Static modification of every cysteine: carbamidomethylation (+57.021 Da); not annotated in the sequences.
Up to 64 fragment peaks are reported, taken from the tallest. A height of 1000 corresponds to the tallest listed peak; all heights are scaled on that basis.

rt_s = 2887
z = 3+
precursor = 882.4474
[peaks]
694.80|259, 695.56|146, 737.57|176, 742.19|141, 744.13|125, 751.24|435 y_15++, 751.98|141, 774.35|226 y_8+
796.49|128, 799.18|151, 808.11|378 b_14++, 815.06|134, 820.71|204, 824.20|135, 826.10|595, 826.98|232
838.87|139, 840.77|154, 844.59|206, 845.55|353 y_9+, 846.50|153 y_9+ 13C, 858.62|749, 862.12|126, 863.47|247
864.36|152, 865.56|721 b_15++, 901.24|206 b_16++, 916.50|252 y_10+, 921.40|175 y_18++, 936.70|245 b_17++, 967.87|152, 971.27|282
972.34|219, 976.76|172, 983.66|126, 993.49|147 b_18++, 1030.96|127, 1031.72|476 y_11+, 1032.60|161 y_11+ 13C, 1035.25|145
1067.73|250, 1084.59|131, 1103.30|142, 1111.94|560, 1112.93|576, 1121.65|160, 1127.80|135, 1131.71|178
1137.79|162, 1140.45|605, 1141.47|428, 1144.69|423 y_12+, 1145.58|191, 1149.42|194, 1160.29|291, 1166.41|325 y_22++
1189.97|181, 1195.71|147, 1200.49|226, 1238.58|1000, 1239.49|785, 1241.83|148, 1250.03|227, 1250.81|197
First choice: GEKTMEERLANEILDAANNTGAAVK (confidence 99%)
Calculated mass: 2644.3126 Da | Mass error: +2.9 ppm | Backbone bonds with an ion: 9 of 24 | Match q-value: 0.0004 | Source protein: Small ribosomal subunit protein uS7 (rpsG, P21469) | Order not shown by the fragments: G1-K3, T4-E7, R8-A10, N11-I13, N19-K25

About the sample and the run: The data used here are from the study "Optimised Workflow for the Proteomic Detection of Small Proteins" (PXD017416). Species: Bacillus subtilis subsp. subtilis str. 168. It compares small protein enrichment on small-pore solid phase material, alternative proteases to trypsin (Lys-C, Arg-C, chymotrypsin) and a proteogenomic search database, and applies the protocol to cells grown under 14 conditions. The sample: strain: 168 trp+; material: cells (intracellular proteins); extract: Arg-C digest; method: LTQ Orbitrap Elite, CID. The proteins had been digested by trypsin. Fragmentation was carried out by CID. Low-resolution MS/MS; allow 0.5 m/z on fragment masses.